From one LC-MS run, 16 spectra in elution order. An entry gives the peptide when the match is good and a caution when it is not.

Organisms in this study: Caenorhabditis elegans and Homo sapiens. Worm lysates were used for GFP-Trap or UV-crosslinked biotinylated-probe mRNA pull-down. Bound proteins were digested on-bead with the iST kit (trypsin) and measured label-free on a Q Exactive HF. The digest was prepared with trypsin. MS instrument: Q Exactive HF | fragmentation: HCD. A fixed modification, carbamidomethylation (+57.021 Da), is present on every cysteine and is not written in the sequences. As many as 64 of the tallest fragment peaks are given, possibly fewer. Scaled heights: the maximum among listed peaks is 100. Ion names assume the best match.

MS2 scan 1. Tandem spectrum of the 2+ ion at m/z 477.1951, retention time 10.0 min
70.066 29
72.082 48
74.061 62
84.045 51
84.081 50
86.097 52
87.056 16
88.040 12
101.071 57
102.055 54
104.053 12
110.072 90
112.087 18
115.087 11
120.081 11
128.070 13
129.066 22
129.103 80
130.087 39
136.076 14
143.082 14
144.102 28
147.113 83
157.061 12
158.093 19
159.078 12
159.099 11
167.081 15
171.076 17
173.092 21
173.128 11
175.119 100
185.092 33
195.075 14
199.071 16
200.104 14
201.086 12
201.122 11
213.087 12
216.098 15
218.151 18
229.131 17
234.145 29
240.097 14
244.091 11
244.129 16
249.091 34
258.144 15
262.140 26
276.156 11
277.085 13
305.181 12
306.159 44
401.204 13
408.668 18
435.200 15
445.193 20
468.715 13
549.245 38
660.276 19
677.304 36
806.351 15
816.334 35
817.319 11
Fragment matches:
- 175.119: y1
- 306.159: y2
- 435.200: y3
- 549.245: y4
- 677.304: y5
- 806.351: y6
- 277.085: b2
- 158.093: y1-17
- 660.276: y5-17
- 213.087: b2-64
- 249.091: a2
- 445.193: precursor-64^2+
- 84.045: immonium E-18
- 87.056: immonium N
- 101.071: immonium Q
- 102.055: immonium E
- 104.053: immonium M
- 112.087: immonium R-17
First choice: M(+15.99)EQNEMR
Match confidence: 98%
Formula: C35H60N12O15S2 | Precursor mass error: +1.5 ppm | Residues the ladder does not order: none

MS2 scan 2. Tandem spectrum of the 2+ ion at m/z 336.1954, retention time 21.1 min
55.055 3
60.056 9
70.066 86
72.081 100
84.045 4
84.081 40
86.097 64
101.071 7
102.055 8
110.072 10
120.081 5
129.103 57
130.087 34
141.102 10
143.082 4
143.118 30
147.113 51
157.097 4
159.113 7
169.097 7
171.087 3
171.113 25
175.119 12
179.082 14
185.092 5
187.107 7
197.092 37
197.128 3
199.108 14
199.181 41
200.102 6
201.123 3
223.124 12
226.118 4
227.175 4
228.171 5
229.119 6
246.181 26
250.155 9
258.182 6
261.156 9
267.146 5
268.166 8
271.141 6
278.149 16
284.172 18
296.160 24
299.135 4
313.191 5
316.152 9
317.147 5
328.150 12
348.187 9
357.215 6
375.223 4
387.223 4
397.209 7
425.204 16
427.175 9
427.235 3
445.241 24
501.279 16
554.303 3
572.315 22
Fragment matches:
- 175.119: y1
- 501.279: y5
- 572.315: y6
- 171.113: b2
- 268.166: b3
- 554.303: y6-18
- 278.149: y6-17^2+
- 250.155: b3-18
- 143.118: a2
- 70.066: immonium P
- 72.081: immonium V
First choice: VAPTGAR
Match confidence: 45%

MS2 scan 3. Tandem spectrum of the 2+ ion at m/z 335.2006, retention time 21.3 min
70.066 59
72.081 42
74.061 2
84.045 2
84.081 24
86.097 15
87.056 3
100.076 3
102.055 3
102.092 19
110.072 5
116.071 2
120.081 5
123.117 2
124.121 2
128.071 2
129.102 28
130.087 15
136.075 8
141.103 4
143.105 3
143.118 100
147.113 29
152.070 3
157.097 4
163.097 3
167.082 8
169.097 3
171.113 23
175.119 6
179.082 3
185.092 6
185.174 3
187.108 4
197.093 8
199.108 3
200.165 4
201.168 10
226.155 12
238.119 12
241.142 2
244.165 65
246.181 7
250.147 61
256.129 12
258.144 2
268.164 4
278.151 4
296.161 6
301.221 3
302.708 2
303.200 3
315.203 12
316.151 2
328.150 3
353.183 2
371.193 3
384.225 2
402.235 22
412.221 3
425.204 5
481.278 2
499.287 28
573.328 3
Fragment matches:
- 147.113: y1
- 244.165: y2
- 315.203: y3
- 402.235: y4
- 499.287: y5
- 250.147: y5^2+
- 171.113: b2
- 268.164: b3
- 129.102: y1-18
- 130.087: y1-17
- 226.155: y2-18
- 384.225: y4-18
- 481.278: y5-18
- 241.142: y5-18^2+
- 143.118: a2
- 141.103: int(AP-28)
- 157.097: int(PS-28)
- 167.082: int(PS-18)
- 169.097: int(AP)
- 185.092: int(PS)
- 238.119: int(PSA-18)
- 256.129: int(PSA)
- 353.183: int(PSAP)
- 70.066: immonium P
- 72.081: immonium V
- 84.081: immonium K-17
First choice: AVPSAPK
Match confidence: 85%
Formula: C30H52N8O9 | Precursor mass error: +1.4 ppm | Residues the ladder does not order: A1-V2

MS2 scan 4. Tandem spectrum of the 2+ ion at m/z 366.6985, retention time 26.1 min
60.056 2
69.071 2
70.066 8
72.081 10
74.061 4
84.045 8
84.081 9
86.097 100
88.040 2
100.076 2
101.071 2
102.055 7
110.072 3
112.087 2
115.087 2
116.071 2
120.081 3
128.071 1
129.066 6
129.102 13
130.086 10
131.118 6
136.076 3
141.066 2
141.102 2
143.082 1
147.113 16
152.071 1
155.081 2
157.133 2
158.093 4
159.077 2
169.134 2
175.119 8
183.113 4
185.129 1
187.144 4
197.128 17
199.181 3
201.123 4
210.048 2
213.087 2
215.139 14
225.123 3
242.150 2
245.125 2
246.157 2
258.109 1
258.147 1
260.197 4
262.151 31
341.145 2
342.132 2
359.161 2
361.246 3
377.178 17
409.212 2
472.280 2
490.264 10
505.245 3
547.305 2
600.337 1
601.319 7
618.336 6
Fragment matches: nothing assigned
First choice: none found

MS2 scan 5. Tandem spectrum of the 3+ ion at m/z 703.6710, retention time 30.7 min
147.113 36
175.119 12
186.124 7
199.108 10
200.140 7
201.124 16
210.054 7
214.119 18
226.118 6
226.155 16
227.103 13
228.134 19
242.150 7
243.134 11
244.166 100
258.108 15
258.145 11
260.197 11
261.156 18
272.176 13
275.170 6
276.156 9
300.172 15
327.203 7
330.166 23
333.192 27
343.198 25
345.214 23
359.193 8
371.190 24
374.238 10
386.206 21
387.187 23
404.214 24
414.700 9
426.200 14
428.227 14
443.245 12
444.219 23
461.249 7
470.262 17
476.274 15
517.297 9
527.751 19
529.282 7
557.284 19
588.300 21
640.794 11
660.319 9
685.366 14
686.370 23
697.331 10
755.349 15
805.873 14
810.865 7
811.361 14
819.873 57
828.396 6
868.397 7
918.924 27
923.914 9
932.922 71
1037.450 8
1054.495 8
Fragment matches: nothing assigned
First choice: no peptide assigned

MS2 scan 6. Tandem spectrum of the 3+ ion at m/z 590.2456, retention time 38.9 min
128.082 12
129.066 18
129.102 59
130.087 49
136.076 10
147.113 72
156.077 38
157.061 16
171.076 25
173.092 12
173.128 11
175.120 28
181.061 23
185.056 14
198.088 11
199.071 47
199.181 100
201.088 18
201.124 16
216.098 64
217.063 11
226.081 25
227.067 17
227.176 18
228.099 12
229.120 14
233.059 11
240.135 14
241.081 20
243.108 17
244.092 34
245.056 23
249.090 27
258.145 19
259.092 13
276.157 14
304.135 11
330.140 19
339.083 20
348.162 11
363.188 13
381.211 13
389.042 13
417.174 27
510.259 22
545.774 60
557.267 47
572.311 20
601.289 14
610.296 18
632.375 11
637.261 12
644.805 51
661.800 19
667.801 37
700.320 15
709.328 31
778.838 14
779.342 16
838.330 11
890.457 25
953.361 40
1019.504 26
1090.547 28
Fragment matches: nothing assigned
First choice: no reliable match
Several fragments fit a peptide of similar m/z: LIDSNGYSSSH/2 at m/z 590.27, with y1 156.077, b2 227.176, y2 243.108, y3 330.140, y4 417.174, y6 637.261, y8 838.330, y9 953.361

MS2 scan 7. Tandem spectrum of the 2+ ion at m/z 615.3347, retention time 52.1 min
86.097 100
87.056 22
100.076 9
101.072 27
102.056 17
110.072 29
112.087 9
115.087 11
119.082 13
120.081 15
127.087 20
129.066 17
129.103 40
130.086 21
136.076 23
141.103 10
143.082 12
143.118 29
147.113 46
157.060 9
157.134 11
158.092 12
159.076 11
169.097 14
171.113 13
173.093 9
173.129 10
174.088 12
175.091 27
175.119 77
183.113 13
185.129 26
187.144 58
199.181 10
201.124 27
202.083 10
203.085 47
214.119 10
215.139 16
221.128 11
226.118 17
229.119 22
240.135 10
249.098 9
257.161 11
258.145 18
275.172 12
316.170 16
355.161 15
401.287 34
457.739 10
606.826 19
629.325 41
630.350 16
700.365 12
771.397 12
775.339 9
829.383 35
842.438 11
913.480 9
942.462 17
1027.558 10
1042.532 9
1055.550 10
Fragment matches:
- 175.119: y1
- 401.287: y3
- 171.113: b2
- 829.383: b8
- 942.462: b9
- 1055.550: b10
- 158.092: y1-17
- 1042.532: y9-17
- 143.118: a2
- 1027.558: a10
- 606.826: precursor-17^2+
- 86.097: immonium L/I
- 87.056: immonium N
- 112.087: immonium R-17
First choice: GLGTRDNDLIR
Match confidence: 80%

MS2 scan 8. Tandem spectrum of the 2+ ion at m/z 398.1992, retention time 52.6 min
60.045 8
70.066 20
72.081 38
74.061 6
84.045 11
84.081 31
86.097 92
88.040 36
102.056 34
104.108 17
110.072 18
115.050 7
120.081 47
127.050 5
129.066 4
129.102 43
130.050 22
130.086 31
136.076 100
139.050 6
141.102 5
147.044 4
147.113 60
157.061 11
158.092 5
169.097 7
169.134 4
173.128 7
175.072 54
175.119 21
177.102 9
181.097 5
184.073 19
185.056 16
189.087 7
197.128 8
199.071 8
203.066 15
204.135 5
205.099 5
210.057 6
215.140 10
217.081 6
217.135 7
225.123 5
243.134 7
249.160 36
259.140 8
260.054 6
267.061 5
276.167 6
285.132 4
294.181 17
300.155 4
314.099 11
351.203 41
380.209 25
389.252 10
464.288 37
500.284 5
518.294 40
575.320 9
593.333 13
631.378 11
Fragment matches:
- 147.113: y1
- 294.181: y2
- 351.203: y3
- 464.288: y4
- 593.333: y5
- 203.066: b2
- 129.102: y1-18
- 130.086: y1-17
- 575.320: y5-18
- 185.056: b2-18
- 314.099: b3-18
- 88.040: a1
- 175.072: a2
- 177.102: int(GF-28)
- 189.087: int(SE-28)
- 199.071: int(SE-18)
- 205.099: int(GF)
- 215.140: int(EL-28)
- 217.081: int(SE)
- 225.123: int(EL-18)
- 243.134: int(EL)
- 300.155: int(ELG)
- 60.045: immonium S
- 84.045: immonium E-18
- 84.081: immonium K-17
- 86.097: immonium L/I
- 102.056: immonium E
- 120.081: immonium F
First choice: DSELGFK
Match confidence: 90%
Formula: C35H54N8O13 | Precursor mass error: +3.5 ppm | Residues the ladder does not order: D1-S2

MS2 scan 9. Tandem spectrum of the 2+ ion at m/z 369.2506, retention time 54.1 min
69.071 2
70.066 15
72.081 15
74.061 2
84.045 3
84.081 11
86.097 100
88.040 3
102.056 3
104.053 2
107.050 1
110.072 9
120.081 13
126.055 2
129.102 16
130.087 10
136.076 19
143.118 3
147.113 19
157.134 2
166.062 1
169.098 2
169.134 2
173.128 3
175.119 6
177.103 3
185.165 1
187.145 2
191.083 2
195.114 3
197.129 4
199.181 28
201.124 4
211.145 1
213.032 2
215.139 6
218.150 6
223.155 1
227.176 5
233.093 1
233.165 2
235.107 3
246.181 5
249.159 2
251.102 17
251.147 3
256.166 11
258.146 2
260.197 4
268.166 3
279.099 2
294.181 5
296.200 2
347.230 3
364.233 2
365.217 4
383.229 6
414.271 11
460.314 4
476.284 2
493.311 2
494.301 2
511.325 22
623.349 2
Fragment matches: nothing assigned
First choice: unknown

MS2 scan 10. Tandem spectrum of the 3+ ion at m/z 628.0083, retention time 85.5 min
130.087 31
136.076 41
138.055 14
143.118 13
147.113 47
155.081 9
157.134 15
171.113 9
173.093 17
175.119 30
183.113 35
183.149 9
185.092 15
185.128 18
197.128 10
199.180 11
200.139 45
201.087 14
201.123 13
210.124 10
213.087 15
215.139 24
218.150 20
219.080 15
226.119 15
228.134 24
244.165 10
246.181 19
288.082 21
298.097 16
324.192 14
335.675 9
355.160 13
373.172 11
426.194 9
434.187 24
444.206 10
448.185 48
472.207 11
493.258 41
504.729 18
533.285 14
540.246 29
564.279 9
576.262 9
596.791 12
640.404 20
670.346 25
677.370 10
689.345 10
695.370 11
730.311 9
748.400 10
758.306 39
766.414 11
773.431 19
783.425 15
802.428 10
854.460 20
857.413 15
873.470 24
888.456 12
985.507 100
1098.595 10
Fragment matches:
- 147.113: y1
- 773.431: y6
- 888.456: y7
- 985.507: y8
- 493.258: y8^2+
- 1098.595: y9
- 228.134: b2
- 130.087: y1-17
- 210.124: b2-18
- 324.192: b3-17
- 695.370: b7-18
- 766.414: b8-18
- 200.139: a2
- 373.172: int(AEAT)
First choice: QVIAEATALPDNNELRK
Match confidence: 90%
Formula: C80H136N24O28 | Precursor mass error: +4.0 ppm | Residues the ladder does not order: Q1-V2, I3-A8, N12-R16

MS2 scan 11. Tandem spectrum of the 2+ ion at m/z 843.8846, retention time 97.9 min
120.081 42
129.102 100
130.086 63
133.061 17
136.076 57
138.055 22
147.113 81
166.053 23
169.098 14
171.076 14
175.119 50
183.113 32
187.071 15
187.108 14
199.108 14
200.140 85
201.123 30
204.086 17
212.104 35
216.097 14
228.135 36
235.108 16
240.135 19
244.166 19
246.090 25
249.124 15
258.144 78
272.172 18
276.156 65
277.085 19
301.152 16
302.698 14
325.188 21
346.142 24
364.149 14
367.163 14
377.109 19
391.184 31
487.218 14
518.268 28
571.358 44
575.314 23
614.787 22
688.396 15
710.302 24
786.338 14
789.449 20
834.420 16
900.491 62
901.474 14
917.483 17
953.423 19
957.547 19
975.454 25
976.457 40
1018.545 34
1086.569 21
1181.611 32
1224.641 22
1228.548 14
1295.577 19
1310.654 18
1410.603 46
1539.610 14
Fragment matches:
- 175.119: y1
- 575.314: y5
- 688.396: y6
- 789.449: y7
- 1018.545: y9
- 1181.611: y10
- 1310.654: y11
- 377.109: b3
- 900.491: y8-17
- 136.076: immonium Y
First choice: DNM(+15.99)EYTQTLTGLER
Match confidence: 80%

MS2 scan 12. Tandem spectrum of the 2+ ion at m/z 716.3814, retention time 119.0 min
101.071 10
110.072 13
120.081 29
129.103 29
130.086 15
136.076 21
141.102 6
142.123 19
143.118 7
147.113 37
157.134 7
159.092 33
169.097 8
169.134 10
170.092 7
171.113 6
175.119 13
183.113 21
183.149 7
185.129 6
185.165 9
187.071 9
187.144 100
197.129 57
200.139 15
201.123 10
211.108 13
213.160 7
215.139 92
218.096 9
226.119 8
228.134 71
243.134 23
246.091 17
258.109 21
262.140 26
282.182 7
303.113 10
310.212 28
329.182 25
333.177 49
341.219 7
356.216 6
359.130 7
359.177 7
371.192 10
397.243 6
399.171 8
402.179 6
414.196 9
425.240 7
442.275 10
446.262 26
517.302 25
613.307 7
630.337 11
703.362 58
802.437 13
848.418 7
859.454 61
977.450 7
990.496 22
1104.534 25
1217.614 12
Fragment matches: nothing assigned
First choice: no reliable match

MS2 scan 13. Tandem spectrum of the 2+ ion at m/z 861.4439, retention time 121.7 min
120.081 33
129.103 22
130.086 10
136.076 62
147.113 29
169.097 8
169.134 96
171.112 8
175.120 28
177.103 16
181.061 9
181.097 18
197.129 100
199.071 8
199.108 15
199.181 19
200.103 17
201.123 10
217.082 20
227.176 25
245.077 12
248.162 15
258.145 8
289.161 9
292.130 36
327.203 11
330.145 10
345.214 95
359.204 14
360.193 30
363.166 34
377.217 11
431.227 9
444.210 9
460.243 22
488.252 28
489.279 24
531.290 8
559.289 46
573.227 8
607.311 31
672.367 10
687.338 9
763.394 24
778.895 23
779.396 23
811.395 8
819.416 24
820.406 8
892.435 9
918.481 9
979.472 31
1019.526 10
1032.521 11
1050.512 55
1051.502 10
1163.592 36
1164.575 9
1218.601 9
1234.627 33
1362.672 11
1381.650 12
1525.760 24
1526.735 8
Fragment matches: nothing assigned
First choice: unassigned

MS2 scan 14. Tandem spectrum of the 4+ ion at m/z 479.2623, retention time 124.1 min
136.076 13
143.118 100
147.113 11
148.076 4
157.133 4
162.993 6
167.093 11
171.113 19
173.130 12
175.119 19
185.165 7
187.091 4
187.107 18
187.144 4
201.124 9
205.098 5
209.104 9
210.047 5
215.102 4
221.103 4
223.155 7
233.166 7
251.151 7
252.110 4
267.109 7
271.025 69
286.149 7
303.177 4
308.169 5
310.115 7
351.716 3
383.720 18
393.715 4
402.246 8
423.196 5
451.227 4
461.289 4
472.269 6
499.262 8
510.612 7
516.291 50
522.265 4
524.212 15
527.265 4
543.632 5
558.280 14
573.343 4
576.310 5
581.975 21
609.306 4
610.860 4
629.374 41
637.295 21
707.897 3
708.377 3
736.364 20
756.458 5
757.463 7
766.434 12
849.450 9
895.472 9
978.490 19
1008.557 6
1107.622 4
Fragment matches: nothing assigned
First choice: unknown

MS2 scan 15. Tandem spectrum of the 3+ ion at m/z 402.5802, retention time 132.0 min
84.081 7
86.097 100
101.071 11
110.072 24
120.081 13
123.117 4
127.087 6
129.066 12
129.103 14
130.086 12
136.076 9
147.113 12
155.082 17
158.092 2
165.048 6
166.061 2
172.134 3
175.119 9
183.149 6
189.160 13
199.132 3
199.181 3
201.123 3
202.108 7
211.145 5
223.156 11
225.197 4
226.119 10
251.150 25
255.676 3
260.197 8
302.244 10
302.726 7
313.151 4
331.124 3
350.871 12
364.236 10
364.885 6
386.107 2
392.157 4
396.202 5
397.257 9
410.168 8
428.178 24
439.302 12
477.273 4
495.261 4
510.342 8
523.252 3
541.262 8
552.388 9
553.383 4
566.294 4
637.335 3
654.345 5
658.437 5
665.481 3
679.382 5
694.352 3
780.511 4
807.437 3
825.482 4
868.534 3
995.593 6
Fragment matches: nothing assigned
First choice: unassigned

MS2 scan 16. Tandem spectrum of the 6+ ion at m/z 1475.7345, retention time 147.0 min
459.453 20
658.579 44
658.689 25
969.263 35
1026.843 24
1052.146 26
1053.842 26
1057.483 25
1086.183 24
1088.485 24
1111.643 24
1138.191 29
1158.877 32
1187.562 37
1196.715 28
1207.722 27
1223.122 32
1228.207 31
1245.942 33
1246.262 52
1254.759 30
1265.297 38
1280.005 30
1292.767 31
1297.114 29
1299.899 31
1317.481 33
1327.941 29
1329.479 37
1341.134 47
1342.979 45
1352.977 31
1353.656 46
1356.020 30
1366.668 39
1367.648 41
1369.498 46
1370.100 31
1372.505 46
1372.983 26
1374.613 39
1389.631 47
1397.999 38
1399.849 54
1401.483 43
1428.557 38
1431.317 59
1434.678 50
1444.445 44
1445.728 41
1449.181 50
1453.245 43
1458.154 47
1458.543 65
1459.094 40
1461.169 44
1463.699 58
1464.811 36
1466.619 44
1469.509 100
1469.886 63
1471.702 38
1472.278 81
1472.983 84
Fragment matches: nothing assigned
First choice: unidentified